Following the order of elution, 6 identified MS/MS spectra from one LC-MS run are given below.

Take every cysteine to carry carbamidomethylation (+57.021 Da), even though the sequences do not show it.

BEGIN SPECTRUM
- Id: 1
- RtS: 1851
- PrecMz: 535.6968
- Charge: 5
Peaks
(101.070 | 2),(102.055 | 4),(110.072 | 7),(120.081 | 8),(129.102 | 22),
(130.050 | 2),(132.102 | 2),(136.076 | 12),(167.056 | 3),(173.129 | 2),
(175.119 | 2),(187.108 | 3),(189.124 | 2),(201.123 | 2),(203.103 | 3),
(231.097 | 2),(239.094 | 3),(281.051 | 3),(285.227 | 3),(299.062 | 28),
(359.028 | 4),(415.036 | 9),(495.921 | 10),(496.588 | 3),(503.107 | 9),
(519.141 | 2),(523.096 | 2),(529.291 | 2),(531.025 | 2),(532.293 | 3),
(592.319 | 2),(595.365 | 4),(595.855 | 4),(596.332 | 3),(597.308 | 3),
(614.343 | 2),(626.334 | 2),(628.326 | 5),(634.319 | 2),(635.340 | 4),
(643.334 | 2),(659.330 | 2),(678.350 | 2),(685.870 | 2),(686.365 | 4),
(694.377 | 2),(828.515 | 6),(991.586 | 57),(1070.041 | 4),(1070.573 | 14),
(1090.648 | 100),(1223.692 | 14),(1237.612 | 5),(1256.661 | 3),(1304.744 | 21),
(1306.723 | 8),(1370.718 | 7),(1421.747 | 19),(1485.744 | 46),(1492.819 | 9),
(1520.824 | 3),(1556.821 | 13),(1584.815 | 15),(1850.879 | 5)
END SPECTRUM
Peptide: TEHAKRKTVTAM(ox)DVVYALKRQGR (85%)
Calculated mass: 2673.4497 Da; Mass error: -0.8 ppm; Order not shown by the fragments: T1-E2, H3-A11, A17-G22
Peak identities:
* 101.07 = Imm-Q
* 102.06 = Imm-E
* 110.07 = Imm-H
* 136.08 = Imm-Y
* 173.13 = internal TV-CO
* 175.12 = y1
* 201.12 = internal TV
* 203.10 = a2
* 231.10 = b2
* 495.92 = b13 3+
* 532.29 = prec-NH3 5+
* 595.37 = y10 2+
* 685.87 = b12 2+
* 828.52 = y7
* 991.59 = y8
* 1090.65 = y9
* 1223.69 = b11
* 1304.74 = y11
* 1306.72 = b12-CH4SO
* 1370.72 = b12
* 1421.75 = b13-CH4SO
* 1485.74 = b13
* 1520.82 = b14-CH4SO
* 1556.82 = a14
* 1584.82 = b14

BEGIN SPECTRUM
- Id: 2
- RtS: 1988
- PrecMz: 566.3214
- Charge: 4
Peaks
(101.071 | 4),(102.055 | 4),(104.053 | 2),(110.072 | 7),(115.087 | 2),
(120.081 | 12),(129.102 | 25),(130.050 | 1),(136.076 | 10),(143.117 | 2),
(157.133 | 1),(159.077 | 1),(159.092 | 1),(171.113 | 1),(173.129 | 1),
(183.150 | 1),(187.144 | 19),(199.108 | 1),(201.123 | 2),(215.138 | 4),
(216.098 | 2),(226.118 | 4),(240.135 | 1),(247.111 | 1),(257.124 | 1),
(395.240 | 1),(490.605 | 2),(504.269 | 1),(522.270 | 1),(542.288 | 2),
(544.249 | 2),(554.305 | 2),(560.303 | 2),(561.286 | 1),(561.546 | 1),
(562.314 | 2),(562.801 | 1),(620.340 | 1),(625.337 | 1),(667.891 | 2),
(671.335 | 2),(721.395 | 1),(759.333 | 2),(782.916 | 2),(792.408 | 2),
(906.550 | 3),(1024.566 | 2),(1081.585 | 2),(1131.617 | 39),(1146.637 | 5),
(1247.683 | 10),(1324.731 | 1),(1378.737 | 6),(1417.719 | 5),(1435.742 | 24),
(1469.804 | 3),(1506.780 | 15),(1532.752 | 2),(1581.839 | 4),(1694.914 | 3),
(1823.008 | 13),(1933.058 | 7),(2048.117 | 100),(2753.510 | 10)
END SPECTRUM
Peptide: TLPQKIQELKASQDKHREL (85%)
Calculated mass: 2261.2492 Da; Mass error: +3.2 ppm; Order not shown by the fragments: T1-L2, P3-Q4, Q7-E8, L9-K15, H16-L19
Peak identities:
* 101.07 = Imm-Q
* 102.06 = Imm-E
* 110.07 = Imm-H
* 159.08 = internal AS
* 187.14 = a2
* 215.14 = b2
* 216.10 = internal SQ
* 226.12 = internal PQ
* 554.31 = y4
* 1024.57 = y17 2+
* 1324.73 = y11
* 1581.84 = y13
* 1694.91 = y14
* 1823.01 = y15
* 1933.06 = y16-H2O
* 2048.12 = y17

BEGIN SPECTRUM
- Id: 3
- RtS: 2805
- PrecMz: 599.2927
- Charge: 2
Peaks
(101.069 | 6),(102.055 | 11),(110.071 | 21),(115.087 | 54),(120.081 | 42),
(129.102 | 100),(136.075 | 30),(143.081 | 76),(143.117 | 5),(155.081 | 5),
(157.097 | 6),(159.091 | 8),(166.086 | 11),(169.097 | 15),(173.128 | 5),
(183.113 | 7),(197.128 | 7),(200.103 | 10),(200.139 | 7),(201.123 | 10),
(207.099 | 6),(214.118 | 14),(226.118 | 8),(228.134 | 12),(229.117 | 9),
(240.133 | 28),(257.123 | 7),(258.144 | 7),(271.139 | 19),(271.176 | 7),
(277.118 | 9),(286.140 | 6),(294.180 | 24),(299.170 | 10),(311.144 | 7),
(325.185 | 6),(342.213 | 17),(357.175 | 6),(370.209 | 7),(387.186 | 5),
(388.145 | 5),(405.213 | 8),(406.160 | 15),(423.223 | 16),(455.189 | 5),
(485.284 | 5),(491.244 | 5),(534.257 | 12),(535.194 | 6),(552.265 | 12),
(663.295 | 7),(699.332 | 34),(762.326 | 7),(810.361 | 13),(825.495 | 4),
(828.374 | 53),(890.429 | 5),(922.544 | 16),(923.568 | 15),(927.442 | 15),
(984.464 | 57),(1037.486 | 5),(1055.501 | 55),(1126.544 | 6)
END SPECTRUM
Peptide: AAAGVEFEEKF (99%)
Calculated mass: 1196.5714 Da; Mass error: -0.4 ppm; Order not shown by the fragments: none
Peak identities:
* 102.06 = Imm-E
* 115.09 = a2
* 120.08 = Imm-F
* 129.10 = internal GV-CO
* 143.08 = b2
* 157.10 = internal GV
* 166.09 = y1
* 200.10 = internal AAG
* 201.12 = internal VE-CO
* 214.12 = b3
* 228.13 = internal AGV
* 229.12 = internal VE
* 240.13 = internal EK-H2O
* 258.14 = internal EK
* 271.14 = b4
* 277.12 = internal EF
* 286.14 = internal GVE
* 294.18 = y2
* 299.17 = internal AAGV
* 342.21 = a5
* 357.18 = internal AGVE
* 370.21 = b5
* 387.19 = internal EEK
* 405.21 = y3-H2O
* 406.16 = internal EFE
* 423.22 = y3
* 534.26 = y4-H2O
* 552.27 = y4
* 699.33 = y5
* 810.36 = y6-H2O
* 828.37 = y6
* 927.44 = y7
* 984.46 = y8
* 1037.49 = y9-H2O
* 1055.50 = y9
* 1126.54 = y10

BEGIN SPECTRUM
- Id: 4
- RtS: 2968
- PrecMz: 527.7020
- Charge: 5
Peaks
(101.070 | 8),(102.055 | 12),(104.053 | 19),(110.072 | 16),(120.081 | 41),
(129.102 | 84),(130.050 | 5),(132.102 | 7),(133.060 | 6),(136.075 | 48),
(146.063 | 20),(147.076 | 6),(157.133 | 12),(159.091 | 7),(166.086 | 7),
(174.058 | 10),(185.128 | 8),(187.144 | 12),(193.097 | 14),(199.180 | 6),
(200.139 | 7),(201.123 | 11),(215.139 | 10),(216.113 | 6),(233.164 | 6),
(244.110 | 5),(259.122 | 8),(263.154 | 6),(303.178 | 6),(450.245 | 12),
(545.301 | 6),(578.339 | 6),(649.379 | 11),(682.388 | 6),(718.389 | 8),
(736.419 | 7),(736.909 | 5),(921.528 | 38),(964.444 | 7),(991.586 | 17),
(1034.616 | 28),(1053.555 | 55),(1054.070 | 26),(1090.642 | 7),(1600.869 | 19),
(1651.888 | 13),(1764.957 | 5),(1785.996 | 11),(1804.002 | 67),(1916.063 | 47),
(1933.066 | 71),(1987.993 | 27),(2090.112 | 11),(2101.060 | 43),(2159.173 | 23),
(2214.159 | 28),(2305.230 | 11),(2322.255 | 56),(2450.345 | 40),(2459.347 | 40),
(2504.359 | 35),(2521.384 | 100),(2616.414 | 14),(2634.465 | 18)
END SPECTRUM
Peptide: LAKYNQILRIEEELGSKAKFAGR (99%)
Calculated mass: 2633.4653 Da; Mass error: +3.1 ppm; Order not shown by the fragments: L8-E12, G15-K17, A21-R23
Peak identities:
* 101.07 = Imm-Q
* 102.06 = Imm-E
* 120.08 = Imm-F
* 136.08 = Imm-Y
* 157.13 = a2
* 185.13 = b2
* 200.14 = internal AK
* 303.18 = y3
* 450.25 = y4
* 578.34 = y5
* 649.38 = y6
* 682.39 = y18 3+
* 718.39 = b6
* 736.42 = b12 2+
* 921.53 = y9
* 1034.62 = y10
* 1600.87 = b13
* 1786.00 = y16-H2O
* 1804.00 = y16
* 2159.17 = y19
* 2305.23 = y20-NH3
* 2322.26 = y20
* 2450.35 = y21
* 2504.36 = y22-NH3
* 2521.38 = y22
* 2634.47 = prec

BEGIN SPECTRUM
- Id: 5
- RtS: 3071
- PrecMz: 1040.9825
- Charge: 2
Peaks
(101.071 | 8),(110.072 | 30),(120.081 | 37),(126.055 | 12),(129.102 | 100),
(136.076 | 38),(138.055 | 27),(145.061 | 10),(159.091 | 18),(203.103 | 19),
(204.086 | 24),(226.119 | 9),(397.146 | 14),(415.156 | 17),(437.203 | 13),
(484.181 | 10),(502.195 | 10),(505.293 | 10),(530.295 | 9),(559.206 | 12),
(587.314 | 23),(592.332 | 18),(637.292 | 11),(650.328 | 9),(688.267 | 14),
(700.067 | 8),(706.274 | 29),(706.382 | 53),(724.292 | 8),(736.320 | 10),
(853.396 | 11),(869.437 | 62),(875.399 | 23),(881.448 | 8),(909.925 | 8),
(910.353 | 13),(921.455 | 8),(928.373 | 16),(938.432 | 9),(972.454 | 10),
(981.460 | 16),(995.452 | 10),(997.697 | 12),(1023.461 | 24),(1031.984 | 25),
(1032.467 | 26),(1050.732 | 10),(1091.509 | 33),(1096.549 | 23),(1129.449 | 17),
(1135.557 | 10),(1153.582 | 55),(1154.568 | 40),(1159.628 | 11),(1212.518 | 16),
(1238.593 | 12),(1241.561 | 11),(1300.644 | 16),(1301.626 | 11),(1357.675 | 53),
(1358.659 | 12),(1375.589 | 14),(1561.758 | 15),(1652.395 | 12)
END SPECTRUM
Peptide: SGSGSGSGFGFGGGIYGGSGSKIT (99%)
Calculated mass: 2079.9498 Da; Mass error: +0.3 ppm; Order not shown by the fragments: S1-G2, S3-S5, G6-S7, G8-F9, G13-I15, G20-I23
Peak identities:
* 120.08 = Imm-F
* 136.08 = Imm-Y
* 145.06 = b2
* 415.16 = b6-H2O
* 502.20 = b7-H2O
* 505.29 = y5
* 559.21 = b8-H2O
* 592.33 = y6
* 706.27 = b9-H2O
* 706.38 = y8
* 724.29 = b9
* 853.40 = y19 2+
* 869.44 = y9
* 910.35 = b11-H2O
* 928.37 = b11
* 972.45 = b23-H2O 2+
* 981.46 = b23 2+
* 1031.98 = prec-H2O 2+
* 1032.47 = prec-NH3 2+
* 1096.55 = y12
* 1135.56 = y13-H2O
* 1153.58 = y13
* 1212.52 = b15
* 1300.64 = y14
* 1357.68 = y15
* 1375.59 = b16
* 1561.76 = y17

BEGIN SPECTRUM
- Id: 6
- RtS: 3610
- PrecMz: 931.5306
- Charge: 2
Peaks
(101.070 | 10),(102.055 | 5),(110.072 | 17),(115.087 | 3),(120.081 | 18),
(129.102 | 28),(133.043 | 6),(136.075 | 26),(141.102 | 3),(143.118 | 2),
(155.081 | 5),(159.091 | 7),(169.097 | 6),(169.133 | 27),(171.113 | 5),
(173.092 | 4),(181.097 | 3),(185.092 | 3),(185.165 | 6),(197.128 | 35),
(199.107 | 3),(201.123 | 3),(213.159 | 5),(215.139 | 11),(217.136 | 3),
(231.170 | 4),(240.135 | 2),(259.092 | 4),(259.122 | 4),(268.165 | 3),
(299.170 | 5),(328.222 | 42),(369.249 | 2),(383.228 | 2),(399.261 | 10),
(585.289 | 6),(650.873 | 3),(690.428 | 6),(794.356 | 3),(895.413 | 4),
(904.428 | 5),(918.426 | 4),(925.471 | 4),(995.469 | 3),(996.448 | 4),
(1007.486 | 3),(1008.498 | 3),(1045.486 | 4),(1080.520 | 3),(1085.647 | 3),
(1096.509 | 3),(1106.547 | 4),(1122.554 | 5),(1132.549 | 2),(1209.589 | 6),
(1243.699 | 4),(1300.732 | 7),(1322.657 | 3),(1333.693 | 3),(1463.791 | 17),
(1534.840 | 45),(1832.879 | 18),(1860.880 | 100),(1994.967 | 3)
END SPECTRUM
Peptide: VIILNHPGQISAGYAPVL (90%)
Calculated mass: 1861.0462 Da; Mass error: +0.3 ppm; Order not shown by the fragments: V1-I2, I3-H6, P7-I10, S11-A12, V17-L18
Peak identities:
* 101.07 = Imm-Q
* 110.07 = Imm-H
* 136.08 = Imm-Y
* 185.17 = a2
* 213.16 = b2
* 231.17 = y2
* 268.17 = internal APV
* 299.17 = internal GQI
* 328.22 = y3
* 399.26 = y4
* 650.87 = b13 2+
* 690.43 = b6
* 1085.65 = b10
* 1243.70 = b12
* 1300.73 = b13
* 1463.79 = b14
* 1534.84 = b15

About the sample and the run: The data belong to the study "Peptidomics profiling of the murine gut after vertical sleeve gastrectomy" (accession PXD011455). The origin of the sample is Mus musculus. Tissue homogenised in 6M guanidine HCl, proteins precipitated with 80% acetonitrile, HLB micro-elution SPE, reduction and alkylation; nano and normal flow LC-MS/MS on Ultimate 3000 with Q Exactive Plus, data-dependent acquisition, intact peptide search. Sample details: extract: 80% acetonitrile supernatant, HLB solid phase extraction, reduced and alkylated peptides. Digestion enzyme: none used.